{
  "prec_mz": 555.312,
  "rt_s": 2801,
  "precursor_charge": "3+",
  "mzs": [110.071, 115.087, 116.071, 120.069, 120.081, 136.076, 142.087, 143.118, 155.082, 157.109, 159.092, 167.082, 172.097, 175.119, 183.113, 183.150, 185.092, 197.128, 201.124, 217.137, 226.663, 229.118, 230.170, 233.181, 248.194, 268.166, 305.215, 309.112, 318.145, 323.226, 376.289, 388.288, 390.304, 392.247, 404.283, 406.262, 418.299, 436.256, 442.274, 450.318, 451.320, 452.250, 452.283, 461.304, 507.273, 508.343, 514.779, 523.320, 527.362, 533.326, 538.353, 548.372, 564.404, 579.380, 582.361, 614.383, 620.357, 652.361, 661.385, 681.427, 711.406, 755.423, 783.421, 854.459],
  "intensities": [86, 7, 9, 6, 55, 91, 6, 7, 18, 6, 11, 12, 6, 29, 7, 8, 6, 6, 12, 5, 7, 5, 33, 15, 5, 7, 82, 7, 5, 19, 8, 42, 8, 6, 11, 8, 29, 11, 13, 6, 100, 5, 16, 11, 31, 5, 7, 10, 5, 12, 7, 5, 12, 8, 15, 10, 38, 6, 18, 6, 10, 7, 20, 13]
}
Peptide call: (+304.21)-SDLYAVEMK(+304.21)
Probability correct: 99%
Modifications: a TMTpro tag on the N-terminus and a TMTpro tag on K9 | Monoisotopic mass: 1662.9148 Da | Bond coverage: 8 of 8 | Protein's organism: Homo sapiens | Measured neutral mass: 1662.914 Da | Order not fixed by the main ion series: none
Peaks accounted for:
ion	m/z
y1	451.320
immonium Y	136.076
cleaved tag	305.215
b3	620.357
b2	507.273
b4	783.421
y2	582.361
b5	854.459
y3	711.406
a4	755.423
b1	392.247

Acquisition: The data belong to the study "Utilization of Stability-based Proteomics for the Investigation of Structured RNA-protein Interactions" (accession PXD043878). This sample is of Homo sapiens origin. The enzyme used for digestion was trypsin. For these measurements the instrument was Orbitrap Exploris 480 and fragmentation was done by HCD.